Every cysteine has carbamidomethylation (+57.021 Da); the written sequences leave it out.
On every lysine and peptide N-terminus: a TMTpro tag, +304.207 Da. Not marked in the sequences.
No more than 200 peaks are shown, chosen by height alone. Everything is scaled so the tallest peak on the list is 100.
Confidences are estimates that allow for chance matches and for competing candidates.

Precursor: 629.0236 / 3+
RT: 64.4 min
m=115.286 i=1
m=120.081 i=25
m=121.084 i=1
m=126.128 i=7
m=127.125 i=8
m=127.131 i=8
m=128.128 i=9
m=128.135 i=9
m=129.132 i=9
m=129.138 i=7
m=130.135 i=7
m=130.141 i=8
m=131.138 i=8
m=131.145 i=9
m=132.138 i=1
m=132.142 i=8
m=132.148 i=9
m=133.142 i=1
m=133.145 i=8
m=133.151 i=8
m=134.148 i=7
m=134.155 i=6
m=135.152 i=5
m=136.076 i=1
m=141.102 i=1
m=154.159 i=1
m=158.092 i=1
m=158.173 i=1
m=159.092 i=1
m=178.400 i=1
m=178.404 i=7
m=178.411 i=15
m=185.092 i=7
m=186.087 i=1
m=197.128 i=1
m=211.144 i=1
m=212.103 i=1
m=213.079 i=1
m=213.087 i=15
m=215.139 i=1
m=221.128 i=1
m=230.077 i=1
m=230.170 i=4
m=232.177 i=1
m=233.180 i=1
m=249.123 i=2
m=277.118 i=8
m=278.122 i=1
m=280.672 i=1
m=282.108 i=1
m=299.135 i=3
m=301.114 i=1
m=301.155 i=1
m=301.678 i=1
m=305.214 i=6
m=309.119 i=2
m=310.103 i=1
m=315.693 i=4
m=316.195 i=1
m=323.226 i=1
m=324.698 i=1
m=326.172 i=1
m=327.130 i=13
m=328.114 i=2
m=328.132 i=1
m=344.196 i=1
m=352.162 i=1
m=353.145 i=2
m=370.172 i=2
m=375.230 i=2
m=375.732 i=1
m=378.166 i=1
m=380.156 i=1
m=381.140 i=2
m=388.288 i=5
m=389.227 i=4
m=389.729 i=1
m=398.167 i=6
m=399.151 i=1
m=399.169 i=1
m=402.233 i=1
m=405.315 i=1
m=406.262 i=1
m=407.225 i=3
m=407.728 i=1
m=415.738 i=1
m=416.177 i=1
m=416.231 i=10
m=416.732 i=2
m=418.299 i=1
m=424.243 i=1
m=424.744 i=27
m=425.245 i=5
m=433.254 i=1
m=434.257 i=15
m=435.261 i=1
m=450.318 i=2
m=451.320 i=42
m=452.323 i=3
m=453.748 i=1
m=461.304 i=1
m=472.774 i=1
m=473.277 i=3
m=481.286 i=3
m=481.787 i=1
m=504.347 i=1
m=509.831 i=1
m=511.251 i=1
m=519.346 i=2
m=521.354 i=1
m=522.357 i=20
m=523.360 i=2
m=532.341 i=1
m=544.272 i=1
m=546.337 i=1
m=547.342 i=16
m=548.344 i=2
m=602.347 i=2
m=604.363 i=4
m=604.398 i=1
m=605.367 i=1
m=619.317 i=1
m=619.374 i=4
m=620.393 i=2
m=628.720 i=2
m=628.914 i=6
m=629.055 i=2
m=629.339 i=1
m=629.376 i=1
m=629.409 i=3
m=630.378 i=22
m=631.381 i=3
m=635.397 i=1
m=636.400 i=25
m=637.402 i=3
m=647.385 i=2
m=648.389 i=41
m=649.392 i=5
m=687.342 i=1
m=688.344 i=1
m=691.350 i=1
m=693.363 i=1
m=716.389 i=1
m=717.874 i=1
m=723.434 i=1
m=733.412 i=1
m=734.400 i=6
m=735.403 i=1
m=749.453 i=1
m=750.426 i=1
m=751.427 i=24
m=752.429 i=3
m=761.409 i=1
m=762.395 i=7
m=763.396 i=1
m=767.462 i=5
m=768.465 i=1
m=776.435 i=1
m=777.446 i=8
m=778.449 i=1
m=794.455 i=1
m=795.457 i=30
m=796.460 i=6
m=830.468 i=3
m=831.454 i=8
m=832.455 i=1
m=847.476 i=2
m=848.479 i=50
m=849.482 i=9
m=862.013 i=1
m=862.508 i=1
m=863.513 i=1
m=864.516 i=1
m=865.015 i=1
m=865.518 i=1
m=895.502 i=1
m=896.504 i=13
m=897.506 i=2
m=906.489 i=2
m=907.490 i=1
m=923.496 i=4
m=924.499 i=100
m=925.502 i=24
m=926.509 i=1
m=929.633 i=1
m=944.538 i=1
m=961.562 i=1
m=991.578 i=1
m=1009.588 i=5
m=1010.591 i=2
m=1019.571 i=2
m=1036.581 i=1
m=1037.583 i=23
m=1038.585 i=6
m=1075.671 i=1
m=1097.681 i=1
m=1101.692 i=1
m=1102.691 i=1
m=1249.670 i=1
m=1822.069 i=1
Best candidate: EITFELPDNAK - 95%
Modifications: only the fixed ones | Calculated mass: 1884.0490 Da | Matched intensity: 82% | Bonds covered: 10 of 10 | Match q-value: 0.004 | Precursor neutral mass: 1884.049 Da | Residues the ladder does not order: none
Peak assignments:
| m/z | ion |
|---|---|
| 120.081 | imm F |
| 121.084 | imm F M+1 |
| 126.128 | tag reporter |
| 127.125 | tag reporter |
| 127.131 | tag reporter |
| 128.128 | tag reporter |
| 128.135 | tag reporter |
| 129.132 | tag reporter |
| 129.138 | tag reporter |
| 130.135 | tag reporter |
| 130.141 | tag reporter |
| 131.138 | tag reporter |
| 131.145 | tag reporter |
| 132.138 | tag reporter |
| 132.142 | tag reporter |
| 132.148 | tag reporter |
| 133.142 | tag reporter |
| 133.145 | tag reporter |
| 133.151 | tag reporter |
| 134.148 | tag reporter |
| 134.155 | tag reporter |
| 135.152 | tag reporter |
| 158.092 | internal NA-CO |
| 185.092 | internal PD-CO |
| 186.087 | internal NA |
| 197.128 | internal IT-H2O |
| 211.144 | internal LP |
| 213.087 | internal PD |
| 215.139 | internal IT |
| 221.128 | internal TF-CO |
| 230.077 | internal DN |
| 249.123 | internal TF |
| 277.118 | internal FE |
| 278.122 | internal FE M+1 |
| 301.114 | internal DNA |
| 305.214 | cleaved tag |
| 326.172 | internal LPD |
| 327.130 | internal PDN |
| 328.132 | internal PDN M+1 |
| 378.166 | internal TFE |
| 398.167 | internal PDNA |
| 399.169 | internal PDNA M+1 |
| 406.262 | a1 |
| 415.738 | y5-H2O++ |
| 416.231 | y5-NH3++ |
| 416.732 | y5-NH3++ M+1 |
| 424.744 | y5++ |
| 425.245 | y5++ M+1 |
| 434.257 | b1 |
| 435.261 | b1 M+1 |
| 451.320 | y1 |
| 452.323 | y1 M+1 |
| 472.774 | y6-NH3++ |
| 481.286 | y6++ |
| 481.787 | y6++ M+1 |
| 504.347 | y2-H2O |
| 519.346 | a2 |
| 522.357 | y2 |
| 523.360 | y2 M+1 |
| 547.342 | b2 |
| 548.344 | b2 M+1 |
| 619.374 | y3-NH3 |
| 620.393 | a3 |
| 636.400 | y3 |
| 637.402 | y3 M+1 |
| 648.389 | b3 |
| 649.392 | b3 M+1 |
| 733.412 | y4-H2O |
| 734.400 | y4-NH3 |
| 735.403 | y4-NH3 M+1 |
| 751.427 | y4 |
| 752.429 | y4 M+1 |
| 767.462 | a4 |
| 768.465 | a4 M+1 |
| 777.446 | b4-H2O |
| 778.449 | b4-H2O M+1 |
| 795.457 | b4 |
| 796.460 | b4 M+1 |
| 830.468 | y5-H2O |
| 831.454 | y5-NH3 |
| 832.455 | y5-NH3 M+1 |
| 848.479 | y5 |
| 849.482 | y5 M+1 |
| 896.504 | a5 |
| 897.506 | a5 M+1 |
| 906.489 | b5-H2O |
| 907.490 | b5-H2O M+1 |
| 924.499 | b5 |
| 925.502 | b5 M+1 |
| 926.509 | b5 M+2 |
| 944.538 | y6-NH3 |
| 961.562 | y6 |
| 1009.588 | a6 |
| 1010.591 | a6 M+1 |
| 1019.571 | b6-H2O |
| 1037.583 | b6 |
| 1038.585 | b6 M+1 |
| 1249.670 | b8 |

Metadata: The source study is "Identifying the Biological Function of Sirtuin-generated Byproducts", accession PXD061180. This one is from Homo sapiens. Protease used: trypsin. How were the spectra acquired? On Orbitrap Fusion Lumos, using HCD.